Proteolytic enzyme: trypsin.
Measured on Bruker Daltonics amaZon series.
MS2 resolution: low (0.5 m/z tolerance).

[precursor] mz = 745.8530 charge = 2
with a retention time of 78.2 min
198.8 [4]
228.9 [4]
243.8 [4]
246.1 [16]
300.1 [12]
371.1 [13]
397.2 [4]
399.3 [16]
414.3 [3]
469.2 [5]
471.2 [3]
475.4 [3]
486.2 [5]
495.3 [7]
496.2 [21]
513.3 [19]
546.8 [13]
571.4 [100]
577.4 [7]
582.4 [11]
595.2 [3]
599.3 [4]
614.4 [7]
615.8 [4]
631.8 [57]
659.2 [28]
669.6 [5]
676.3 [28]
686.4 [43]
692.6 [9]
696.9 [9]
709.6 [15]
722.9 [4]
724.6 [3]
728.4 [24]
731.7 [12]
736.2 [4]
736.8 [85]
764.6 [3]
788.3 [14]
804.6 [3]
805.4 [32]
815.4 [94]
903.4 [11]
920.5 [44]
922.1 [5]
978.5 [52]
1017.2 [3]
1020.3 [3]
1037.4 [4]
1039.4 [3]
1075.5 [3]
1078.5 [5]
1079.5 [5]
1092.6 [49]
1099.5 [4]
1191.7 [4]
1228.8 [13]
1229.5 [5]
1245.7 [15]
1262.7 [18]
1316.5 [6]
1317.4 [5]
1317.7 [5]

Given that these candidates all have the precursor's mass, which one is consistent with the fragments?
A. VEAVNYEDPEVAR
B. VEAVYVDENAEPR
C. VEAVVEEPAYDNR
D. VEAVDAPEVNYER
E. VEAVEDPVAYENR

VEAVNYEDPEVAR, option A. Matched b and y ion counts: 20 for A, 9 for B, 9 for C, 9 for D and 9 for E.

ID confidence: 0.99
Peak annotations: 571.4 [y5] | 815.4 [y7] | 736.8 [precursor-H2O²⁺] | 631.8 [y11²⁺] | 978.5 [y8] | 1092.6 [y9] | 920.5 [b8] | 686.4 [y6] | 805.4 [b7] | 676.3 [b6] | 496.2 [b5-NH3] | 513.3 [b5] | 1262.7 [y11] | 246.1 [y2] | 399.3 [b4] | 1245.7 [b11] | 788.3 [b7-NH3] | 371.1 [a4] | 546.8 [y9²⁺] | 300.1 [b3] | 903.4 [b8-NH3] | 495.3 [b5-H2O] | 1316.5 [b12] | 1317.4 [b12 iso1] | 1191.7 [y10] | 1075.5 [y9-NH3]